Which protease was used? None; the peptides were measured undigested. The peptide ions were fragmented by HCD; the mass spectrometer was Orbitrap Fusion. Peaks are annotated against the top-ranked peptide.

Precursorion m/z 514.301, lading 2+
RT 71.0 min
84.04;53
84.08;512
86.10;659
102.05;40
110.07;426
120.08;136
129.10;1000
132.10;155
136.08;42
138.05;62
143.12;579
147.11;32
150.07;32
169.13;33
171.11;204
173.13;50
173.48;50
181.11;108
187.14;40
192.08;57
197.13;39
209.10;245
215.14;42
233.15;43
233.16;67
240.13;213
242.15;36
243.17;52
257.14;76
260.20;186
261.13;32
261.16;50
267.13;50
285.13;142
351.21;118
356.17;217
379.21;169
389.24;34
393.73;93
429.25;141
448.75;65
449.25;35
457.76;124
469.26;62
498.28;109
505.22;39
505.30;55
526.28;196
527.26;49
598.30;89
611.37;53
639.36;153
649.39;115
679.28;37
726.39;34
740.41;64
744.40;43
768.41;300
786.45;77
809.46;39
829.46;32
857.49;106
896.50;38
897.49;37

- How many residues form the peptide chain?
  The peptide is 9 residues long.

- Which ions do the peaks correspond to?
  y1 at 132.10, y2 at 260.20, y3 at 389.24, y5 at 649.39, y6 at 786.45, y6 2+ at 393.73, y7 at 857.49, y7 2+ at 429.25, b2 at 171.11, b3 at 242.15, b4 at 379.21, b5 at 526.28, b6 at 639.36, b7 at 768.41, b8 at 896.50, b8 2+ at 448.75, y2-NH3 at 243.17, a2 at 143.12, a4 at 351.21, a5 at 498.28, a6 at 611.37, a7 at 740.41, precursor-H2O 2+ at 505.30, int(AH-CO) at 181.11, int(AH) at 209.10, int(FL-CO) at 233.16, int(HF-CO) at 257.14, int(FL) at 261.16, int(HF) at 285.13, int(AHF) at 356.17, int(IAHF) at 469.26, int(HFLE) at 527.26, E-H2O immonium at 84.04, K-NH3 immonium at 84.08, L/I immonium at 86.10, E immonium at 102.05, H immonium at 110.07, F immonium at 120.08

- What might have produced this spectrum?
  GIAHFLEKL
Estimated confidence: 99%
Other candidates: none found

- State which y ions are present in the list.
  y1, y2, y3, y5, y6 and y7.

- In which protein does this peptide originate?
  Mitochondrial-processing peptidase subunit alpha (PMPCA, Q10713), residues 107 to 115.

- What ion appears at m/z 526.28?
  The ion observed at m/z 526.28 is b5. It represents the first 5 residues (GIAHF), charge 1+.

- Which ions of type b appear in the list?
  b2, b3, b4, b5, b6, b7 and b8.